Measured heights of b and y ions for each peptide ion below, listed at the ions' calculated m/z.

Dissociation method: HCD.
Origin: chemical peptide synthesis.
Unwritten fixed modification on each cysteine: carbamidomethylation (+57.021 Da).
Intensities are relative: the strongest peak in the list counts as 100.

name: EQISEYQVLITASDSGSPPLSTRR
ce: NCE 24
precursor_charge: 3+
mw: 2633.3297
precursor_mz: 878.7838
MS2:
175.119 = 1% y1 | 258.108 = 43% b2 | 365.222 = 1% y6^2+ | 371.193 = 10% b3 | 413.748 = 4% y7^2+
458.225 = 2% b4 | 485.775 = 1% y9^2+ | 519.300 = 1% y4 | 529.291 = 5% y10^2+ | 586.805 = 1% y11^2+
587.267 = 2% b5 | 630.321 = 3% y12^2+ | 665.839 = 5% y13^2+ | 716.363 = 22% y14^2+ | 772.905 = 15% y15^2+
829.447 = 31% y16^2+ | 878.981 = 41% y17^2+ | 943.010 = 34% y18^2+ | 977.457 = 1% b8 | 1024.542 = 56% y19^2+
1057.575 = 3% y10 | 1089.063 = 25% y20^2+ | 1090.542 = 5% b9 | 1132.579 = 100% y21^2+ | 1189.122 = 45% y22^2+

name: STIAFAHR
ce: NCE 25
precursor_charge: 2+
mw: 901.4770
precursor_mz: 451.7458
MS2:
175.119 = 44% y1 | 189.087 = 100% b2 | 265.645 = 7% y4^2+ | 301.164 = 6% y5^2+ | 302.171 = 60% b3
312.178 = 27% y2 | 357.706 = 19% y6^2+ | 373.208 = 22% b4 | 383.215 = 51% y3 | 530.283 = 84% y4
601.320 = 100% y5 | 714.405 = 18% y6

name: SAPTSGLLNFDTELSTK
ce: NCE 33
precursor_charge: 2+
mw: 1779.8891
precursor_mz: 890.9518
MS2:
147.113 = 19% y1 | 159.076 = 9% b2 | 248.160 = 26% y2 | 256.129 = 7% b3 | 335.193 = 56% y3
357.177 = 5% b4 | 444.209 = 2% b5 | 448.277 = 42% y4 | 501.230 = 5% b6 | 577.319 = 20% y5
614.314 = 12% b7 | 678.367 = 47% y6 | 727.398 = 3% b8 | 763.391 = 2% y14^2+ | 793.394 = 45% y7
811.917 = 80% y15^2+ | 847.436 = 3% y16^2+ | 940.462 = 58% y8 | 1054.505 = 100% y9 | 1167.589 = 86% y10
1280.673 = 16% y11 | 1337.695 = 33% y12 | 1424.727 = 40% y13 | 1525.774 = 14% y14 | 1622.827 = 3% y15